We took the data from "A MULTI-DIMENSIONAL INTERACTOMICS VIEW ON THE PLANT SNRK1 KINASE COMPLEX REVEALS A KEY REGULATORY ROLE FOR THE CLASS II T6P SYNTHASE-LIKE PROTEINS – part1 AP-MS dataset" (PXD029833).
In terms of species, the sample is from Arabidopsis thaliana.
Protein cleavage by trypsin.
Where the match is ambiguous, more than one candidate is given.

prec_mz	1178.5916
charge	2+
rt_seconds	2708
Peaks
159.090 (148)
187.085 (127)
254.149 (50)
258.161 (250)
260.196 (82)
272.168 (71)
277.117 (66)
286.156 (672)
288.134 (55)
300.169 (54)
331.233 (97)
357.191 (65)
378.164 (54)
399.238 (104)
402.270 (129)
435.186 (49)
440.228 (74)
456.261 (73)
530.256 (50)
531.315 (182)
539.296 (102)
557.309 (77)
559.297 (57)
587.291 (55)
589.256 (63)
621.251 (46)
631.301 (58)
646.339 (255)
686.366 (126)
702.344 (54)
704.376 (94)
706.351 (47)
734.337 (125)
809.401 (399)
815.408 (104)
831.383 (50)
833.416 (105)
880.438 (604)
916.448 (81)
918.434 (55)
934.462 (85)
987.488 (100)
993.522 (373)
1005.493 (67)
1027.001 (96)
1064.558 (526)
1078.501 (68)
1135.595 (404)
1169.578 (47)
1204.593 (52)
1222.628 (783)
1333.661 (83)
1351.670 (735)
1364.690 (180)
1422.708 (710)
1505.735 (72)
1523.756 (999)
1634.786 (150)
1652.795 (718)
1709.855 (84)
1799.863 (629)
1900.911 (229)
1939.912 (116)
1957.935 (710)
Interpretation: VWLGTFETAESAALAYDEAALK
ID confidence: 99%
Other candidates: none close
Modified residues: none; Theoretical neutral mass: 2355.1634 Da; Mass error: +2.2 ppm; Residues the ladder does not order: V1-W2, L21-K22
Peak labels: 260.196 y2; 331.233 y3; 402.270 y4; 531.315 y5; 646.339 y6; 809.401 y7; 880.438 y8; 993.522 y9; 1064.558 y10; 1135.595 y11; 1222.628 y12; 1351.670 y13; 1422.708 y14; 1523.756 y15; 1652.795 y16; 1799.863 y17; 1900.911 y18; 1957.935 y19; 286.156 b2; 399.238 b3; 456.261 b4; 557.309 b5; 704.376 b6; 833.416 b7; 934.462 b8; 1005.493 b9; 559.297 y11-H2O++; 1333.661 y13-H2O; 1505.735 y15-H2O; 1634.786 y16-H2O; 1939.912 y19-H2O; 1027.001 y20-H2O++; 539.296 b5-H2O; 686.366 b6-H2O; 815.408 b7-H2O; 916.448 b8-H2O; 987.488 b9-H2O; 258.161 a2; 1169.578 prec-H2O++; 277.117 int. FE; 300.169 int. WL; 357.191 int. WLG; 378.164 int. TFE; 435.186 int. GTFE; 159.090 immonium W